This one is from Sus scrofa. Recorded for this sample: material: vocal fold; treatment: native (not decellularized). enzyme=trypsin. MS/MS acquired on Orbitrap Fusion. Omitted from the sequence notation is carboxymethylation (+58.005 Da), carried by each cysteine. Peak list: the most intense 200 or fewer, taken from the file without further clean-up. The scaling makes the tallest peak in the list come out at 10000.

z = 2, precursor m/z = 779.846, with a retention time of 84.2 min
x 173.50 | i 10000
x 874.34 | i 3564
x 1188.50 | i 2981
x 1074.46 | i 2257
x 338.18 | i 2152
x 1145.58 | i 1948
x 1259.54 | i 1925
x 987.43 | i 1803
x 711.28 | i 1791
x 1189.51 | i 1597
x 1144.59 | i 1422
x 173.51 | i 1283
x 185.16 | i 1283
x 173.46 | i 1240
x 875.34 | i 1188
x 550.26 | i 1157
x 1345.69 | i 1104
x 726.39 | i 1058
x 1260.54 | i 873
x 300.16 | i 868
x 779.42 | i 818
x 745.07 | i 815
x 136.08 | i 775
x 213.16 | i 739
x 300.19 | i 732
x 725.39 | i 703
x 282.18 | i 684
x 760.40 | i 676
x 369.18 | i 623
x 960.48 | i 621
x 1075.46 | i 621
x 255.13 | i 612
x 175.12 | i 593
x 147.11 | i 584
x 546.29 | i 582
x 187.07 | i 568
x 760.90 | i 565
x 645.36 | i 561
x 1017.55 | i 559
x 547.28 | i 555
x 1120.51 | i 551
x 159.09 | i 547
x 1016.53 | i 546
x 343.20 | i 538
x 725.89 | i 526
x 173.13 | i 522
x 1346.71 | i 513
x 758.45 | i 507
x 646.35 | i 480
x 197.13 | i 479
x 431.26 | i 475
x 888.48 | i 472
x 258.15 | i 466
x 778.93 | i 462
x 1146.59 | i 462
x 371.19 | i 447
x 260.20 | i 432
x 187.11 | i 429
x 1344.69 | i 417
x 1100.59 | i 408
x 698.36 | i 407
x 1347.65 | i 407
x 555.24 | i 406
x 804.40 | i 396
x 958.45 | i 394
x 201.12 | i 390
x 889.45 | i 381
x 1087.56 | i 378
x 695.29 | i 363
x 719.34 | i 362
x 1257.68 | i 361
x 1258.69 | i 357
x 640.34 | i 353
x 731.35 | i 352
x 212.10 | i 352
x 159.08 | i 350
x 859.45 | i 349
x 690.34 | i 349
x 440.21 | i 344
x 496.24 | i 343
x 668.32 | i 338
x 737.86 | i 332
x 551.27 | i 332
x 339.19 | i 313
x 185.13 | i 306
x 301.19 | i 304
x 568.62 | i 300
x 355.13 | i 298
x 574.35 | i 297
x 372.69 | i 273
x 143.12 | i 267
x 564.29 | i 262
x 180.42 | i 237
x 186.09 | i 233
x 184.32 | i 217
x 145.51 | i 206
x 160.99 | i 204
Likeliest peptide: N[+0.9840]ALANSLYCPDYR 95%
Molecular formula: C67H99N17O24S
Theoretical neutral mass: 1557.6770 Da
Intensity explained: 36%
Bonds covered: 10 of 12
Peak identities: 136.08 = imm Y | 159.08 = a2 | 175.12 = y1 | 187.07 = b2 | 300.16 = b3 | 338.18 = y2 | 343.20 = a4 | 371.19 = b4 | 550.26 = y4 | 551.27 = y4 isotope | 555.24 = b6-NH3 | 668.32 = b7-NH3 | 711.28 = y5 | 874.34 = y6 | 875.34 = y6 isotope | 987.43 = y7 | 1074.46 = y8 | 1075.46 = y8 isotope | 1188.50 = y9 | 1189.51 = y9 isotope | 1259.54 = y10 | 1260.54 = y10 isotope